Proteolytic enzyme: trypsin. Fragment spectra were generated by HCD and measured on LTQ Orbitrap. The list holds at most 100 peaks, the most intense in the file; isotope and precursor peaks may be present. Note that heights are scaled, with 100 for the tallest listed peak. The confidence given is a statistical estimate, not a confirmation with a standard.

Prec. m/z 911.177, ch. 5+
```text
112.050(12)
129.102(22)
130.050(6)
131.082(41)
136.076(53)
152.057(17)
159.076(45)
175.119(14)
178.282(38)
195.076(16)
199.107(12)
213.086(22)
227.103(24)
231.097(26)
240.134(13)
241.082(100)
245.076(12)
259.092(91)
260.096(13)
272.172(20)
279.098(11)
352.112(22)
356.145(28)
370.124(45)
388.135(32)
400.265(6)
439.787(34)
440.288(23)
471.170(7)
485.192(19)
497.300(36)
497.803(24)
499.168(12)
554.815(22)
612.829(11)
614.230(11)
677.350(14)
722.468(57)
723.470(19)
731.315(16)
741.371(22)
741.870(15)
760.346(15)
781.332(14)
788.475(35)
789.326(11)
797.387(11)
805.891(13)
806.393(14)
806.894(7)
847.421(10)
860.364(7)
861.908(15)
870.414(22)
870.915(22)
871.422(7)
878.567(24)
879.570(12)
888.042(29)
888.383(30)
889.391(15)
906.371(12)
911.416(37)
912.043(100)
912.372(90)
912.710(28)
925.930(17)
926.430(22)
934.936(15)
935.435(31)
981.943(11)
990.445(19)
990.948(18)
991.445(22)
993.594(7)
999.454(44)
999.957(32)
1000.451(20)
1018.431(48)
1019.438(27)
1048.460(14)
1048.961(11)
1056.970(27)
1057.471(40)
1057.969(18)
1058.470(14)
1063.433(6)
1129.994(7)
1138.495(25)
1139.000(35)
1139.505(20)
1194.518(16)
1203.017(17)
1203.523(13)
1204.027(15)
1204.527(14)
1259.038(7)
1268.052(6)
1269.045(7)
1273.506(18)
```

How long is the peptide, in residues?
It has 38 residues.

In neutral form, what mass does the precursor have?
Take the m/z, subtract 1.00728, multiply what remains by 5, and you get 4550.849 Da.

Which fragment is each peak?
131.08: a2, 136.08: Y immonium, 159.08: b2, 175.12: y1, 199.11: int. EP-CO, 227.10: int. EP, 231.10: int. EE-CO, 241.08: int. EE-H2O, 245.08: int. DE, 259.09: int. EE, 260.10: int. EE iso1, 272.17: y2, 279.10: int. YD, 356.15: int. EEP, 370.12: int. EEE-H2O, 388.14: int. EEE, 400.27: y3, 439.79: y7(2+), 440.29: y7(2+) iso1, 497.30: y8(2+), 497.80: y8(2+) iso1, 554.82: y9(2+), 614.23: int. PEEEE, 722.47: y6, 723.47: y6 iso1, 741.37: y12(2+), 741.87: y12(2+) iso1, 760.35: b8, 805.89: y13(2+), 806.39: y13(2+) iso1, 806.89: y13(2+) iso2, 870.41: y14(2+), 870.92: y14(2+) iso1, 871.42: y14(2+) iso2, 878.57: y7, 879.57: y7 iso1, 925.93: y15-H2O(2+), 926.43: y15-H2O(2+) iso1, 934.94: y15(2+), 935.44: y15(2+) iso1, 990.45: y16-H2O(2+), 990.95: y16-H2O(2+) iso1, 991.45: y16-H2O(2+) iso2, 993.59: y8, 999.45: y16(2+), 999.96: y16(2+) iso1, 1000.45: y16(2+) iso2, 1018.43: b10, 1019.44: b10 iso1, 1048.46: y17-NH3(2+), 1048.96: y17-NH3(2+) iso1, 1056.97: y17(2+), 1057.47: y17(2+) iso1, 1057.97: y17(2+) iso2, 1058.47: y17(2+) iso3, 1129.99: y18-NH3(2+), 1138.50: y18(2+), 1139.00: y18(2+) iso1, 1139.51: y18(2+) iso2, 1194.52: y19-NH3(2+), 1203.02: y19(2+), 1203.52: y19(2+) iso1, 1204.03: y19(2+) iso2, 1204.53: y19(2+) iso3, 1259.04: y20-NH3(2+)

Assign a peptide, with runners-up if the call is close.
SAAGSEKEEEPEEEEEEEEEYDEEEEEEDDDRPPKKPR (0.99)

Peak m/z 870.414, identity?
Identity of m/z 870.414: y14(2+) - the last 14 residues (EEEEDDDRPPKKPR), charge 2+.